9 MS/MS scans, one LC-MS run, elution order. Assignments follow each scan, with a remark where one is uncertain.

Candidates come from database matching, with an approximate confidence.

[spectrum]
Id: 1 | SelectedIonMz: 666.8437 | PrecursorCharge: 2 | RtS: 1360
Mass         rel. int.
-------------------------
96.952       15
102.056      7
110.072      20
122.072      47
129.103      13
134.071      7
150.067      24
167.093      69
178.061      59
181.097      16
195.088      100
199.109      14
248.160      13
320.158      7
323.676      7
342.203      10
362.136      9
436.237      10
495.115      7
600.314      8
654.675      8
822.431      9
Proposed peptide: GHPTLIDYTSTK
Confidence: favoured, 80%
Neutral mass: 1331.673 Da
Explained peaks:
mz,ion
248.160,y2
436.237,y4
195.088,b2
129.103,y1-18
167.093,a2
181.097,int PT-18
199.109,int PT
342.203,int LID
110.072,H immonium

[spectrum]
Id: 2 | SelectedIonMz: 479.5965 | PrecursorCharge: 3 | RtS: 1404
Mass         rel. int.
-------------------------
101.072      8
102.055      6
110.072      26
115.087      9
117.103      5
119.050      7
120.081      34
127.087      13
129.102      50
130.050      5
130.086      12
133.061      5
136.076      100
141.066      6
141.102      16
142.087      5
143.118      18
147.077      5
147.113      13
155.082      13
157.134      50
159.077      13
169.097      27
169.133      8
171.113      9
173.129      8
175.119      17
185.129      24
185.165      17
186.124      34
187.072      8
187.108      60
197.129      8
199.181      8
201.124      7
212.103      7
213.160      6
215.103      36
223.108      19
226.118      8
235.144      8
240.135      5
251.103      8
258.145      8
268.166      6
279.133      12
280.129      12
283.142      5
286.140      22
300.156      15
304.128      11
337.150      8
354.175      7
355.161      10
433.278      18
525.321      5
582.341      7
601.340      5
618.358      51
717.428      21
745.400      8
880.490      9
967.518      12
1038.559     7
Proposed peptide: LADVASYVGQK[+57.0215]TK
Confidence: favoured, 75%
Neutral mass: 1435.768 Da
Explained peaks:
mz,ion
147.113,y1
433.278,y3
618.358,y5
717.428,y6
880.490,y7
967.518,y8
1038.559,y9
185.129,b2
300.156,b3
129.102,y1-18
130.086,y1-17
157.134,a2
240.135,int VAS-18
258.145,int VAS
286.140,int ADV
101.072,Q immonium
136.076,Y immonium

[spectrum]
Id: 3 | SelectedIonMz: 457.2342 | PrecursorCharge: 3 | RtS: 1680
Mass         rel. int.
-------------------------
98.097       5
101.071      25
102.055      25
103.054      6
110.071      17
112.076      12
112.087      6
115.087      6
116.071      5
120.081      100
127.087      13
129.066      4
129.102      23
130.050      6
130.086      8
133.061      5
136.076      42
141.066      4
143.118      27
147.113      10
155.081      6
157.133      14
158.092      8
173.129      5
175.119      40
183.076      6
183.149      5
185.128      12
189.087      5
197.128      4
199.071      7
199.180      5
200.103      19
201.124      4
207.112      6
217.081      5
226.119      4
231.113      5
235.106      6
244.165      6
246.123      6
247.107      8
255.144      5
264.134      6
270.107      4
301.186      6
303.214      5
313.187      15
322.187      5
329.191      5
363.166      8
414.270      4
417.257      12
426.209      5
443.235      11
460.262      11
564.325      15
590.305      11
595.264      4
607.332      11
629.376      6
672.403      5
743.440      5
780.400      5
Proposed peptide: no reliable match
Neutral mass: 1368.681 Da

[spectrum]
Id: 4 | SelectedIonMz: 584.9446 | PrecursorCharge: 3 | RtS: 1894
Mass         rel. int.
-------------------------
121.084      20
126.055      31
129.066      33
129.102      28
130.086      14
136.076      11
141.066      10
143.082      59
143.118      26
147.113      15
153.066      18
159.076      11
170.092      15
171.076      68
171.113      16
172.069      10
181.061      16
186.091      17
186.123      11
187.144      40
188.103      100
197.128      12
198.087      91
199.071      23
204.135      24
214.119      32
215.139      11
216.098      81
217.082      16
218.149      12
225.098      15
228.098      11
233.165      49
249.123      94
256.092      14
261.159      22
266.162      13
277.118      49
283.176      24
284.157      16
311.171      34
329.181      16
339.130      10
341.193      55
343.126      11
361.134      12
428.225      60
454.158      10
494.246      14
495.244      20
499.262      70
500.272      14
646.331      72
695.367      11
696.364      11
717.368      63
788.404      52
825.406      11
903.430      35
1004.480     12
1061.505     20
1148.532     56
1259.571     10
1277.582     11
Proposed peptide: NTIFESGTDAAFASH[+57.0215]K
Confidence: favoured, 75%
Neutral mass: 1751.812 Da
Explained peaks:
mz,ion
147.113,y1
341.193,y2
428.225,y3
499.262,y4
646.331,y5
717.368,y6
788.404,y7
903.430,y8
1004.480,y9
1061.505,y10
1148.532,y11
1277.582,y12
216.098,b2
329.181,b3
129.102,y1-18
130.086,y1-17
1259.571,y12-18
198.087,b2-18
199.071,b2-17
311.171,b3-18
188.103,a2
141.066,int GT-18
143.082,int AA
159.076,int GT
187.144,int TI-28
197.128,int TI-18
215.139,int TI
217.082,int ES
233.165,int IF-28
249.123,int FE-28
261.159,int IF
277.118,int FE
361.134,int SGTD

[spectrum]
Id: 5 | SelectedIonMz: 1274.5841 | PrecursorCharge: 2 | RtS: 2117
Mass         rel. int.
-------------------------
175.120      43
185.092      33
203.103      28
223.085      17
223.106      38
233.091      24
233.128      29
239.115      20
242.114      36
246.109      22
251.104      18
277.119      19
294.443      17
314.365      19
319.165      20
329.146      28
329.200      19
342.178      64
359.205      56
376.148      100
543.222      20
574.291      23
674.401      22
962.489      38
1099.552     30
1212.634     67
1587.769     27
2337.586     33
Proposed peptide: TTGSYSYGGSPYDIHTSSLSQPSR
Confidence: probable, 90%
Bond coverage: 8 of 23
Neutral mass: 2547.154 Da
Explained peaks:
mz,ion
175.120,y1
359.205,y3
574.291,y5
962.489,y9
1099.552,y10
1212.634,y11
1587.769,y14
203.103,b2
342.178,y3-17
185.092,b2-18
242.114,b3-18
329.146,b4-18
223.106,int SY-28
233.091,int SY-18
239.115,int HT
246.109,int TGS
251.104,int SY
376.148,int PYD

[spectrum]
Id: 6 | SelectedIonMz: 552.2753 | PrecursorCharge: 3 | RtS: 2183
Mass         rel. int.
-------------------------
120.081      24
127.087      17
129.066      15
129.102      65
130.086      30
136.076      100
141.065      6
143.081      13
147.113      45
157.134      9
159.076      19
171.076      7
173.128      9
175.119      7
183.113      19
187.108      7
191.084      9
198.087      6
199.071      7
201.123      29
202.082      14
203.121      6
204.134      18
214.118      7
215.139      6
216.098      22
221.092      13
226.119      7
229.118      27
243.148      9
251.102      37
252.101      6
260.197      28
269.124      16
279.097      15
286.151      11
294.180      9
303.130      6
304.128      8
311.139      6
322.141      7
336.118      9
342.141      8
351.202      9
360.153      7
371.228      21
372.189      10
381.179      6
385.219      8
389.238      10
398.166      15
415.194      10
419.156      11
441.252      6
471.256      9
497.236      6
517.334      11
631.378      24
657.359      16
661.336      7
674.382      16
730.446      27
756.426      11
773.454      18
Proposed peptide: IDYGTNSMVNK[+43.0058]EIK
Confidence: outside chance, 35%
Neutral mass: 1653.804 Da
Explained peaks:
mz,ion
147.113,y1
260.197,y2
389.238,y3
674.382,y5
773.454,y6
229.118,b2
129.102,y1-18
130.086,y1-17
371.228,y3-18
657.359,y5-17
756.426,y6-17
201.123,a2
303.130,int TNS
304.128,int YGT-18
322.141,int YGT
336.118,int DYG
360.153,int GTNS
385.219,int VNK[+43.0058]
415.194,int NK[+43.0058]E
136.076,Y immonium

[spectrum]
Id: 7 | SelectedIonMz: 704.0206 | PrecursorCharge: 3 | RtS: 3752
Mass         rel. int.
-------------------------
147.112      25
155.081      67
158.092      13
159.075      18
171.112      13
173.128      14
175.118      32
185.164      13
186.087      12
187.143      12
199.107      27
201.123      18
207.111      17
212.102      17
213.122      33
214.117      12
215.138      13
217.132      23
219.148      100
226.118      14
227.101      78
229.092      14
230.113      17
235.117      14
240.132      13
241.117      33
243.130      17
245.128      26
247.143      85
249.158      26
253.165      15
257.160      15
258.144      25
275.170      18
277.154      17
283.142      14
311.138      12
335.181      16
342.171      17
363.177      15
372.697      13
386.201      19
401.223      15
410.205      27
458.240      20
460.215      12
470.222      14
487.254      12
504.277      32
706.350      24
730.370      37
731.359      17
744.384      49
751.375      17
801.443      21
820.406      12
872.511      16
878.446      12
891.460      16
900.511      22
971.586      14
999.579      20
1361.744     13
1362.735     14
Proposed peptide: VFYLGGNPEIEFPE[+14.0157]TQQK
Confidence: uncertain, 40%
Neutral mass: 2109.040 Da
Explained peaks:
mz,ion
147.112,y1
275.170,y2
504.277,y4
744.384,y6
372.697,y6(2+)
891.460,y7
247.143,b2
410.205,b3
751.375,b7
257.160,y2-18
258.144,y2-17
386.201,y3-17
487.254,y4-17
219.148,a2
229.092,int GGN
470.222,int PE[+14.0157]TQ

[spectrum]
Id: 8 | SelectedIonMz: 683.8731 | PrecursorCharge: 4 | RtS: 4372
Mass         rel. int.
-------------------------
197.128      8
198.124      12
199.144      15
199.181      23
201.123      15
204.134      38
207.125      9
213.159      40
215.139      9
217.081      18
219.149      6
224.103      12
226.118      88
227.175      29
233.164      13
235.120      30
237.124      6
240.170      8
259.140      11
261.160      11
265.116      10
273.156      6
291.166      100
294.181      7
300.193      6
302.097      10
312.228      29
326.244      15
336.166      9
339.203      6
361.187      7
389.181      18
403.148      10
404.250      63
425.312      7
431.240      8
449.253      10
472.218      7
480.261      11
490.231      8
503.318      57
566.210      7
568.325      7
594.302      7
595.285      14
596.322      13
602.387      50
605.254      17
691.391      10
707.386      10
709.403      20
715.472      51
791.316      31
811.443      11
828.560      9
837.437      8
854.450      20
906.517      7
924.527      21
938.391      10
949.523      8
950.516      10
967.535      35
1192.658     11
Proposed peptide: SK[+43.0058]PHTLFLPQYTDADFILVVLSGK
Confidence: favoured, 75%
Alternatives: [+43.0058]-SKPHTLFLPQYTDADFILVVLSGK [outside chance, 5%]; [+43.0058]-SKPHTIFLPQYTDADFILVVLSGK [outside chance, 5%]
Neutral mass: 2731.463 Da
Explained peaks under the best match:
mz,ion
204.134,y2
291.166,y3
404.250,y4
503.318,y5
602.387,y6
715.472,y7
828.560,y8
259.140,b2
594.302,b5
707.386,b6
854.450,b7
967.535,b8
273.156,y3-18
949.523,b8-18
950.516,b8-17
197.128,int TL-18
198.124,int PQ-28
199.144,int VV
199.181,int IL-28
201.123,int LS
207.125,int PH-28
213.159,int LV
215.139,int TL
217.081,int TD
226.118,int PQ
227.175,int IL
233.164,int LF-28
235.120,int PH
237.124,int YT-28
261.160,int LF
265.116,int YT
300.193,int VLS
302.097,int DAD
312.228,int LVV
326.244,int ILV
336.166,int PHT
339.203,int LPQ
389.181,int PQY
403.148,int TDAD
425.312,int ILVV
449.253,int PHTL
490.231,int PQYT
596.322,int PHTLF
605.254,int PQYTD
709.403,int PHTLFL

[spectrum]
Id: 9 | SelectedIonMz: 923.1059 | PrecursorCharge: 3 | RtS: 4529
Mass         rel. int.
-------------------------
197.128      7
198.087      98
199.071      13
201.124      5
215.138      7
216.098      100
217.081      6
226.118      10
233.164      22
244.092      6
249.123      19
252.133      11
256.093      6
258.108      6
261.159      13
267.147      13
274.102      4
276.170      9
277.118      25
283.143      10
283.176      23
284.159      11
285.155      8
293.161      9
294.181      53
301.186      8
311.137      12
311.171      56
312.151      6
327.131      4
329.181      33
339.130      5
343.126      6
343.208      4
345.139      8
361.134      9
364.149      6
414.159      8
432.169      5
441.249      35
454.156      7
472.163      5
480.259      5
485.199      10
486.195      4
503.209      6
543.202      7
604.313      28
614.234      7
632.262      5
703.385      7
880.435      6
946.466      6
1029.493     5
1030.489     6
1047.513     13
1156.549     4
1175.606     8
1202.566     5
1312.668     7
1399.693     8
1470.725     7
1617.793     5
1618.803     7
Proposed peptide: unidentified
Neutral mass: 2766.296 Da

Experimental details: Enzymatic digestion was performed using trypsin. The technique used to fragment the peptides was HCD.